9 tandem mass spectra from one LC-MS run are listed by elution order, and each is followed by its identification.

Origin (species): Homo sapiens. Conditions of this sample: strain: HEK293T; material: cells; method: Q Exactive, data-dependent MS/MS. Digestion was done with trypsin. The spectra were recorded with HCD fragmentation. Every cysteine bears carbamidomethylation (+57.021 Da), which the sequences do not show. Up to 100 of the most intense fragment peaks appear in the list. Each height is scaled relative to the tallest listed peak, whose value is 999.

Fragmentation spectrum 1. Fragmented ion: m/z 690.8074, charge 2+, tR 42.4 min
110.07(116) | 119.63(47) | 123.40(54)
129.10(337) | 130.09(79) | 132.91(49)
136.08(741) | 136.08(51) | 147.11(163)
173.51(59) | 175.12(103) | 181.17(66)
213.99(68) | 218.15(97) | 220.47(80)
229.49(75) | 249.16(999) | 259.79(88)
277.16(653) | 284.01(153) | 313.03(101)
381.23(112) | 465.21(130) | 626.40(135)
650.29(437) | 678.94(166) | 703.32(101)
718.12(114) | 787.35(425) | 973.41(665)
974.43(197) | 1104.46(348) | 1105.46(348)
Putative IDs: {"YLMGEHGQSCAK": "near certain"}
Error: +2.9 ppm
Backbone bonds with an ion: 7 of 11
Precursor neutral mass: 1379.600 Da
Order not fixed by the main ion series: Y1-L2, G7-C10
Peak identities:
147.11  y1 +K
218.15  y2 +A
650.29  y6
787.35  y7 +H
973.41  y9 +GE
1104.46  y10 +M
277.16  b2 +YL
465.21  b4 +MG
129.10  y1-H2O
130.09  y1-NH3
249.16  a2
110.07  imm. H
136.08  imm. Y
1105.46  y10 13C

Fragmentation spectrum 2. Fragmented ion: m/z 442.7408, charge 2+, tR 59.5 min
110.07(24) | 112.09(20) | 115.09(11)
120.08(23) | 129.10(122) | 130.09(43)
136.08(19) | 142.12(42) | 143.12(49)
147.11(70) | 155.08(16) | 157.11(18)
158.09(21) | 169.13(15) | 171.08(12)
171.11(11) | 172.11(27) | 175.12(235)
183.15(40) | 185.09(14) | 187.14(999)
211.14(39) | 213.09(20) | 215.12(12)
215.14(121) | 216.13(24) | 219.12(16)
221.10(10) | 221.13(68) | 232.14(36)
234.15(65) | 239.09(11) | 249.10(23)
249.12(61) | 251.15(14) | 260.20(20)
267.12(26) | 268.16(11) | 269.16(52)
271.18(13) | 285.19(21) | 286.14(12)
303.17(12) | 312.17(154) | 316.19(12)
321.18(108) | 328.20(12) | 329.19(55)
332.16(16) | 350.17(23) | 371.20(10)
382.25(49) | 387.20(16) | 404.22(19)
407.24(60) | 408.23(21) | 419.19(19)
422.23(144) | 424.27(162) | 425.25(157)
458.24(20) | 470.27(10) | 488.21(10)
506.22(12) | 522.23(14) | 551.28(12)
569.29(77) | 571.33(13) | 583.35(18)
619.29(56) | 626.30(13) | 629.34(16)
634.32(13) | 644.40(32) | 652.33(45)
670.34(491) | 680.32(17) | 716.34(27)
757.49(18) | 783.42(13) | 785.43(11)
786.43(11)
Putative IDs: {"TITFTSSK": "near certain"}
Error: +2.2 ppm
Backbone bonds with an ion: 7 of 7
Precursor neutral mass: 883.467 Da
Order not fixed by the main ion series: none
Peak identities:
147.11  y1 +K
234.15  y2 +S
321.18  y3 +S
422.23  y4 +T
569.29  y5 +F
670.34  y6 +T
783.42  y7 +I
215.14  b2 +TI
316.19  b3 +T
129.10  y1-H2O
130.09  y1-NH3
216.13  y2-H2O
303.17  y3-H2O
404.22  y4-H2O
551.28  y5-H2O
652.33  y6-H2O
187.14  a2
221.13  int(TF-CO)
249.12  int(TF)
332.16  int(TFT-H2O)
350.17  int(TFT)
120.08  imm. F

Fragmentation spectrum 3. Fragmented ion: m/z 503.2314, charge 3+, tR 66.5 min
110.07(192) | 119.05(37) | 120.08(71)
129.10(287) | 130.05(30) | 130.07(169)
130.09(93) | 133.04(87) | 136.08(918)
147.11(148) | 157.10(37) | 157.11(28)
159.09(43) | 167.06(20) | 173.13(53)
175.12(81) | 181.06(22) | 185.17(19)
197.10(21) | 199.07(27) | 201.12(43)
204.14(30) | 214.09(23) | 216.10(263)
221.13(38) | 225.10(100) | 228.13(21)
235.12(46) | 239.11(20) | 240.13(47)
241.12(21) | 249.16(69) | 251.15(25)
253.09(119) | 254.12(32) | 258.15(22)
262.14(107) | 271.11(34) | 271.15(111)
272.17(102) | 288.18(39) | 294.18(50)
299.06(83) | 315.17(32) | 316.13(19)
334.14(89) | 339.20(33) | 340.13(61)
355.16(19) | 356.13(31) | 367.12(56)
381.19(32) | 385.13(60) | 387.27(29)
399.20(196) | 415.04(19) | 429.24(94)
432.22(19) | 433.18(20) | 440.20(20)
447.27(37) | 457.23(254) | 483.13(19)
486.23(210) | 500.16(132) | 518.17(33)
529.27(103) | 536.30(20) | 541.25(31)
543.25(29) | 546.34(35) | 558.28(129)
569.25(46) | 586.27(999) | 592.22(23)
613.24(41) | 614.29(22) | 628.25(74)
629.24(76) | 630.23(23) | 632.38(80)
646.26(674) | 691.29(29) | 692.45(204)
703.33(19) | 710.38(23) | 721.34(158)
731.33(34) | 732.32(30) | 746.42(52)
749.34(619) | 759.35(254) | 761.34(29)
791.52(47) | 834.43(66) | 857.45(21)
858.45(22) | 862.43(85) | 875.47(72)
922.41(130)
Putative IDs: {"RNWEYICSHDK": "near certain"}
Error: +3.3 ppm
Backbone bonds with an ion: 9 of 10
Precursor neutral mass: 1506.672 Da
Order not fixed by the main ion series: R1-N2
Peak identities:
147.11  y1 +K
262.14  y2 +D
399.20  y3 +H
486.23  y4 +S
646.26  y5 +C
759.35  y6 +I
922.41  y7 +Y
271.15  b2 +RN
457.23  b3 +W
586.27  b4 +E
749.34  b5 +Y
862.43  b6 +I
129.10  y1-H2O
130.09  y1-NH3
381.19  y3-H2O
628.25  y5-H2O
629.24  y5-NH3
254.12  b2-NH3
440.20  b3-NH3
569.25  b4-NH3
731.33  b5-H2O
429.24  a3
558.28  a4
721.34  a5
834.43  a6
197.10  int(SH-CO)
225.10  int(SH)
253.09  int(HD)
316.13  int(WE)
340.13  int(SHD)
367.12  int(CSH-H2O)
385.13  int(CSH)
500.16  int(CSHD)
110.07  imm. H
133.04  imm. C(cam)
136.08  imm. Y
159.09  imm. W

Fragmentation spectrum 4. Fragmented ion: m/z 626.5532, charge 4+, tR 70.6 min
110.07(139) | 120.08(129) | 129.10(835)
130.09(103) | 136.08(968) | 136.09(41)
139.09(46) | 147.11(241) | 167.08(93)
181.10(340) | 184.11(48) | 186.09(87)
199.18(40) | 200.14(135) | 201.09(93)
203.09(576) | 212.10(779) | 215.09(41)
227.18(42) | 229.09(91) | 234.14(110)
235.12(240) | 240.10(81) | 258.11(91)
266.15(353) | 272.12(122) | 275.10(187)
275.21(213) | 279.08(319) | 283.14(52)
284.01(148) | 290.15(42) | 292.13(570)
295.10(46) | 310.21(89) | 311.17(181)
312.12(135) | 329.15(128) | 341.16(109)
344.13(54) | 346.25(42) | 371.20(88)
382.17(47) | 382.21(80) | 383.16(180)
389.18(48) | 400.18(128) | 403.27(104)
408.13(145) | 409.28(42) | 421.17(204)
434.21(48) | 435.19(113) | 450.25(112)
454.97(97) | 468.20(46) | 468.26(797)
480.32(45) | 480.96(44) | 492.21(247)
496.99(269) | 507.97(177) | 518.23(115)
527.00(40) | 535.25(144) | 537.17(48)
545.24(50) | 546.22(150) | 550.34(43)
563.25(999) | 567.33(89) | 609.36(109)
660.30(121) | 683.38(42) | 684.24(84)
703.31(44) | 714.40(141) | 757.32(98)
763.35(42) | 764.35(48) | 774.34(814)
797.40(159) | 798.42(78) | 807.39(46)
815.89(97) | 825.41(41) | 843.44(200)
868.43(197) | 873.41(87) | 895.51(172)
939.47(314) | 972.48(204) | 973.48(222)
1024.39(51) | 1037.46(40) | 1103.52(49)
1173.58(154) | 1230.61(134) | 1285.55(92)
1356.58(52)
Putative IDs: {"YQEAAPNVANNTGPHAASCFGAKK": "near certain"}
Error: +5.1 ppm
Backbone bonds with an ion: 17 of 23
Precursor neutral mass: 2502.184 Da
Order not fixed by the main ion series: Y1-Q2, A9-T12, P14-H15, S18-C19
Peak identities:
147.11  y1 +K
275.21  y2 +K
346.25  y3 +A
403.27  y4 +G
550.34  y5 +F
797.40  y7 +SC
868.43  y8 +A
290.15  y8^3
939.47  y9 +A
1173.58  y11 +PH
1230.61  y12 +G
815.89  y16^2
292.13  b2 +YQ
421.17  b3 +E
492.21  b4 +A
563.25  b5 +A
660.30  b6 +P
774.34  b7 +N
873.41  b8 +V
129.10  y1-H2O
130.09  y1-NH3
275.10  b2-NH3
545.24  b5-H2O
546.22  b5-NH3
757.32  b7-NH3
535.25  a5
272.12  int(EAA)
283.14  int(APN)
311.17  int(PNV)
329.15  int(QEA)
382.21  int(APNV)
400.18  int(QEAA)
110.07  imm. H
120.08  imm. F
136.08  imm. Y
Another precursor seems to contribute: M(+15.99)MEEFVPHSK, 2+, precursor 625.78. Ions: y2 234.14, b2 279.08, y3 371.20, b3 408.13, y4 468.26, b4 537.17, y5 567.33, b5 684.24, y6 714.40, y7 843.44, y8 972.48, y9 1103.52

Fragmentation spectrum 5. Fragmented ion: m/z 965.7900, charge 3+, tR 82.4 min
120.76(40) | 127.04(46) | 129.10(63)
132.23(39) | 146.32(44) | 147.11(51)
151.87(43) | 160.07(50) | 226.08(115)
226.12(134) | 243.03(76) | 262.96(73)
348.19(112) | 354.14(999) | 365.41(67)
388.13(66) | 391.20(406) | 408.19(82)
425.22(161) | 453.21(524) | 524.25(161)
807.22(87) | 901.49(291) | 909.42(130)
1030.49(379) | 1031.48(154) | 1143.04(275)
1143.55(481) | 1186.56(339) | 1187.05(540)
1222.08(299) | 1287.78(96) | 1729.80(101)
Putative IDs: {"(-17.03)-QNQVASPQPPHPGEITNAHNSSCISNK": "very likely"}
Error: +4.0 ppm
Backbone bonds with an ion: 9 of 26
Precursor neutral mass: 2894.348 Da
Order not fixed by the main ion series: Q1-N2, P7-P10, H11-H19, N20-I24, S25-N26
Peak identities:
147.11  y1 +K
348.19  y3 +SN
909.42  y8
1143.04  y21^2
1186.56  y22^2 +S
1222.08  y23^2 +A
226.08  b2 +(-17.03)-QN
354.14  b3 +Q
453.21  b4 +V
524.25  b5 +A
1030.49  b10
129.10  y1-H2O
425.22  a4
226.12  int(PQ)
1143.55  y21^2 13C

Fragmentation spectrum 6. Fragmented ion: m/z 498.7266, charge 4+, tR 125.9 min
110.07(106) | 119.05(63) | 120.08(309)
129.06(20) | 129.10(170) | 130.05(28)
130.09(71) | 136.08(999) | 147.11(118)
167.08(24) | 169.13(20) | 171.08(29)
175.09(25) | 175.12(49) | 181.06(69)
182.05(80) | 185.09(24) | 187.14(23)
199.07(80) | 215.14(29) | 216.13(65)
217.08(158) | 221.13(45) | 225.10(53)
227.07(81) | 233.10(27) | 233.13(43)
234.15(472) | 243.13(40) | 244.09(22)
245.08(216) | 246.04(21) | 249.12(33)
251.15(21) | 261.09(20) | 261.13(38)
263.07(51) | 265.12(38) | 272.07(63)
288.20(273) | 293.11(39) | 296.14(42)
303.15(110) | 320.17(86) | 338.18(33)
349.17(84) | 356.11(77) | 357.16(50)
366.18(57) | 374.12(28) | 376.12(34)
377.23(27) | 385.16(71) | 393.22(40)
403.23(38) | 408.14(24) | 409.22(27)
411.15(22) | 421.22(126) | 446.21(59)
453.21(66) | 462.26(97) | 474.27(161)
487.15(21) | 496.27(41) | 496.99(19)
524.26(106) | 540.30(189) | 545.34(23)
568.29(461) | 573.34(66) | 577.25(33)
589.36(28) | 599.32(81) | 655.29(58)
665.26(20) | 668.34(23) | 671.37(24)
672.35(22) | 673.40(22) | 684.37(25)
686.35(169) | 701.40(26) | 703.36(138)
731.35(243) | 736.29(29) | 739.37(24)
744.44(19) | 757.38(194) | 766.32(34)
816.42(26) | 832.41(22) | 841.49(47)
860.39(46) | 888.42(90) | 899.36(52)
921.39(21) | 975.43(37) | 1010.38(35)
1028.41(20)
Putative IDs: {"YRTFYEDEMASHLDSK": "near certain"}
Error: +2.1 ppm
Backbone bonds with an ion: 14 of 15
Precursor neutral mass: 1990.877 Da
Order not fixed by the main ion series: Y1-R2
Peak identities:
147.11  y1 +K
234.15  y2 +S
349.17  y3 +D
175.09  y3^2
462.26  y4 +L
599.32  y5 +H
686.35  y6 +S
757.38  y7 +A
888.42  y8 +M
320.17  b2 +YR
421.22  b3 +T
568.29  b4 +F
731.35  b5 +Y
366.18  b5^2
860.39  b6 +E
975.43  b7 +D
129.10  y1-H2O
130.09  y1-NH3
216.13  y2-H2O
668.34  y6-H2O
739.37  y7-H2O
303.15  b2-NH3
393.22  a3
540.30  a4
703.36  a5
832.41  a6
217.08  int(ED-CO)
221.13  int(TF-CO)
225.10  int(SH)
227.07  int(ED-H2O)
233.10  int(EM-CO)
245.08  int(ED)
249.12  int(TF)
251.15  int(HL)
261.09  int(EM)
265.12  int(YE-CO)
293.11  int(YE)
296.14  int(ASH)
338.18  int(SHL)
356.11  int(EDE-H2O)
374.12  int(EDE)
376.12  int(DEM)
408.14  int(YED)
409.22  int(ASHL)
453.21  int(SHLD)
110.07  imm. H
120.08  imm. F
136.08  imm. Y
Another precursor seems to contribute: M(+15.99)LGQMTDQVADLR, 3+, precursor 498.58. Ions: y1 175.12, b2 261.13, y2 288.20, y3 403.23, b4 446.21, y4 474.27, y5 573.34, b5 577.25, y6 701.40, y7 816.42, b8 921.39

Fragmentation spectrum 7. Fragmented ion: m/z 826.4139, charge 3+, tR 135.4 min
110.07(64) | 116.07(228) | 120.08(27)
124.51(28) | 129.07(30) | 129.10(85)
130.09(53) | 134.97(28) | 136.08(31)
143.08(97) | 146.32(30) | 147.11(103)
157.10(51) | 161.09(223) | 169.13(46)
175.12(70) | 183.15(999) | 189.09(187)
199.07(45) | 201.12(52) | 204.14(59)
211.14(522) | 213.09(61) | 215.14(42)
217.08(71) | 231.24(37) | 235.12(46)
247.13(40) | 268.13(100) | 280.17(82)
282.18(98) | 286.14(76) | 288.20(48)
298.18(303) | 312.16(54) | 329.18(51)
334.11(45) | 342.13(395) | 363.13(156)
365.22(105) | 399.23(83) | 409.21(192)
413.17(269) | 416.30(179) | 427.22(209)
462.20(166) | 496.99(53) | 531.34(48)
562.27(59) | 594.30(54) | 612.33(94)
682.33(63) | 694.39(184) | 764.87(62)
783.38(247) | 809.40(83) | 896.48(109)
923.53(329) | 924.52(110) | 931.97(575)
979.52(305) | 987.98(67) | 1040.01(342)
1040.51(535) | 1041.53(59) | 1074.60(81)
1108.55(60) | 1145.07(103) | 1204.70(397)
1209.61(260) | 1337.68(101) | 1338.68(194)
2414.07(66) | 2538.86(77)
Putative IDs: {"STPLSQ(+0.98)PSANGVQTEGLDYDRLK": "very likely"}
Error: +4.7 ppm
Backbone bonds with an ion: 10 of 22
Precursor neutral mass: 2476.220 Da
Order not fixed by the main ion series: S1-T2, S5-Q6, P7-V12, T14-E15, G16-D18, Y19-D20, R21-L22
Peak identities:
147.11  y1 +K
416.30  y3 +RL
694.39  y5 +YD
979.52  y8 +GLD
1209.61  y10 +TE
1337.68  y11 +Q
931.97  y17^2
1040.01  y19^2 +SQ(+0.98)
1145.07  y21^2 +PL
189.09  b2 +ST
286.14  b3 +P
399.23  b4 +L
129.10  y1-H2O
130.09  y1-NH3
987.98  y18-NH3^2
268.13  b3-H2O
161.09  a2
280.17  int(PLS-H2O)
298.18  int(PLS)
329.18  int(VQT)
427.22  int(PLSQ(+0.98))
136.08  imm. Y
1040.51  y19^2 13C

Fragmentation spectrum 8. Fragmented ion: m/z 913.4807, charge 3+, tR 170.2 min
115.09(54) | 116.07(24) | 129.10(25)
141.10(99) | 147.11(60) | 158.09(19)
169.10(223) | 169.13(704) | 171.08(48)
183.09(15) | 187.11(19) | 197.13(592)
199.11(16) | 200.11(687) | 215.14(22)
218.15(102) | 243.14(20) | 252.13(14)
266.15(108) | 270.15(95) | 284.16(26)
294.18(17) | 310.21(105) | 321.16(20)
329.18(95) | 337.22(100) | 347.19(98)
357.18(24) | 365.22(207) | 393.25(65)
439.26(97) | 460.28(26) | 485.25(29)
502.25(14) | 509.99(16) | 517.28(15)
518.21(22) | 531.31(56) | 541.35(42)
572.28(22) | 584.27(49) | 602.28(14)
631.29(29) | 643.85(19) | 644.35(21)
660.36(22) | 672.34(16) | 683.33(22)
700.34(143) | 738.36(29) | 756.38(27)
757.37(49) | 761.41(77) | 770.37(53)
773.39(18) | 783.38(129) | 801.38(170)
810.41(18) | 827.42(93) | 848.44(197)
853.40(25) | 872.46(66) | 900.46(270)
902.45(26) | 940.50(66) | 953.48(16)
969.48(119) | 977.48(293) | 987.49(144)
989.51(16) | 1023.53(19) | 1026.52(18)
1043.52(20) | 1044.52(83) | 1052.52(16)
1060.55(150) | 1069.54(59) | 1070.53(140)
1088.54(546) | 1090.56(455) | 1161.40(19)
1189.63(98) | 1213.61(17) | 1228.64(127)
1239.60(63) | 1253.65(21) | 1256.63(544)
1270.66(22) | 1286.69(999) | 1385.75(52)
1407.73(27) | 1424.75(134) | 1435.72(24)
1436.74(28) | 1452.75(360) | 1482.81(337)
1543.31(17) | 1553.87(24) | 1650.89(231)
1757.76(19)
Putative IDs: {"(+43.01)-RPSTSQTVSTPAPVPVIESTEAIEAK": "near certain"}
Error: +2.5 ppm
Backbone bonds with an ion: 22 of 25
Precursor neutral mass: 2737.420 Da
Order not fixed by the main ion series: P2-T4, P11-A12
Peak identities:
147.11  y1 +K
218.15  y2 +A
347.19  y3 +E
460.28  y4 +I
531.31  y5 +A
660.36  y6 +E
761.41  y7 +T
848.44  y8 +S
977.48  y9 +E
1090.56  y10 +I
1189.63  y11 +V
1286.69  y12 +P
643.85  y12^2
1385.75  y13 +V
1482.81  y14 +P
1650.89  y16 +PA
200.11  b1 +(+43.01)-R
485.25  b4 +PST
572.28  b5 +S
700.34  b6 +Q
801.38  b7 +T
900.46  b8 +V
987.49  b9 +S
1088.54  b10 +T
1256.63  b12 +PA
1452.75  b14 +PV
989.51  b19^2
129.10  y1-H2O
329.18  y3-H2O
783.38  b7-H2O
969.48  b9-H2O
1070.53  b10-H2O
1239.60  b12-NH3
1435.72  b14-NH3
672.34  a6
773.39  a7
872.46  a8
1060.55  a10
1228.64  a12
1424.75  a14
141.10  int(PA-CO)
169.10  int(PA)
169.13  int(PV-CO)
187.11  int(VS)
197.13  int(PV)
199.11  int(TP)
215.14  int(IE-CO)
243.14  int(IE)
252.13  int(TPA-H2O)
266.15  int(PAP)
270.15  int(TPA)
294.18  int(PVP)
310.21  int(PVI)
357.18  int(STPA)
365.22  int(PAPV)
393.25  int(PVPV)
439.26  int(PVIE)
602.28  int(PSTSQT)
644.35  y12^2 13C
1436.74  b14-NH3 13C

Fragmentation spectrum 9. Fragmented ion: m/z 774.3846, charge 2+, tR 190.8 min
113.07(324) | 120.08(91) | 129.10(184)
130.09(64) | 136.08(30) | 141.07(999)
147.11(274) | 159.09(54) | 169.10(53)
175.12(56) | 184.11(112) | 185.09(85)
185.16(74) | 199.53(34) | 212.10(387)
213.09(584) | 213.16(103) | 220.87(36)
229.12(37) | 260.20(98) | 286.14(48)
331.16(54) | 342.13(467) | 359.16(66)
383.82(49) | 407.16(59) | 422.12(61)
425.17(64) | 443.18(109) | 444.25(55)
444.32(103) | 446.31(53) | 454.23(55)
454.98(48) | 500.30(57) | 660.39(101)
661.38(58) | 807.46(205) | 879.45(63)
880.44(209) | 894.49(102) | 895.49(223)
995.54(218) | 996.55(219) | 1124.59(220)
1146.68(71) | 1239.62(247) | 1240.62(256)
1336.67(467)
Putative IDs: {"(+43.01)-PAPDETSFSEALLK": "near certain"}
Error: +2.0 ppm
Backbone bonds with an ion: 11 of 13
Precursor neutral mass: 1546.755 Da
Order not fixed by the main ion series: S9-E10, A11-L12
Peak identities:
147.11  y1 +K
260.20  y2 +L
444.32  y4 +AL
660.39  y6 +SE
807.46  y7 +F
894.49  y8 +S
995.54  y9 +T
1124.59  y10 +E
1239.62  y11 +D
1336.67  y12 +P
141.07  b1 +(+43.01)-P
212.10  b2 +A
129.10  y1-H2O
130.09  y1-NH3
113.07  a1
184.11  a2
169.10  int(AP)
185.09  int(PD-CO)
213.09  int(PD)
342.13  int(PDE)
443.18  int(PDET)
120.08  imm. F
996.55  y9 13C
1240.62  y11 13C